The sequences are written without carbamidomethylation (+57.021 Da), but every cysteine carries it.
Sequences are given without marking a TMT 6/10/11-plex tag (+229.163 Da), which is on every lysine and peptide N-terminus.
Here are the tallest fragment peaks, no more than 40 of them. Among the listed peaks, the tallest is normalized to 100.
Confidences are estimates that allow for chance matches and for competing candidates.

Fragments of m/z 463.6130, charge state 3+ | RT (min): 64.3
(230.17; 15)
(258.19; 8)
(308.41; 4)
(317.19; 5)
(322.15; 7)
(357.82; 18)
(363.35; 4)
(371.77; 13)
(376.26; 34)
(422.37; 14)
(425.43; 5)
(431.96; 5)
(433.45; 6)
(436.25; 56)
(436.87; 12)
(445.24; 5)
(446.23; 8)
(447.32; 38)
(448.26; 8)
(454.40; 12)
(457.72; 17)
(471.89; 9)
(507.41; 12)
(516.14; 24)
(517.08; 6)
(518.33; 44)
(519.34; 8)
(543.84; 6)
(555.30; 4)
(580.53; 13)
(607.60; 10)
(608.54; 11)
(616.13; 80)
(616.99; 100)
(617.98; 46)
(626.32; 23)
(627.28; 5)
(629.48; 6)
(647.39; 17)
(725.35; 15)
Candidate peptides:
1. ERGAVEAAK, near certain
PTMs: only the fixed ones | Chemical formula: C54[13C]8H107N15[15N]2O18 | Theoretical neutral mass: 1387.8189 Da | Explained intensity: 39% | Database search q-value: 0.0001 | Observed mass: 1387.817 Da
Fragment ions: 258.19 -> b2++; 322.15 -> b4++; 371.77 -> b5++; 376.26 -> y1; 436.25 -> b6++; 447.32 -> y2; 448.26 -> y2 M+1; 457.72 -> prec-H2O+++; 471.89 -> b7++; 516.14 -> y8++; 518.33 -> y3; 519.34 -> y3 M+1; 555.30 -> b3-NH3; 647.39 -> y4

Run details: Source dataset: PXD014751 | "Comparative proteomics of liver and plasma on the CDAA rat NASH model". The sample was taken from Rattus norvegicus. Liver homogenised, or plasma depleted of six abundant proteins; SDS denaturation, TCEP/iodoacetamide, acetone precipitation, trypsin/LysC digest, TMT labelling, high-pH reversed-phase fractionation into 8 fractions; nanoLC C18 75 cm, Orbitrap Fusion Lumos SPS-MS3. Recorded for this sample: strain: Han Wistar (RjHan:WI); time: 12 weeks on diet; diet: CDAA and CSAA animals mixed in one TMT plex. The digest was prepared with trypsin. Acquisition: CID on Orbitrap Fusion Lumos. Fragment tolerance: 0.5 m/z.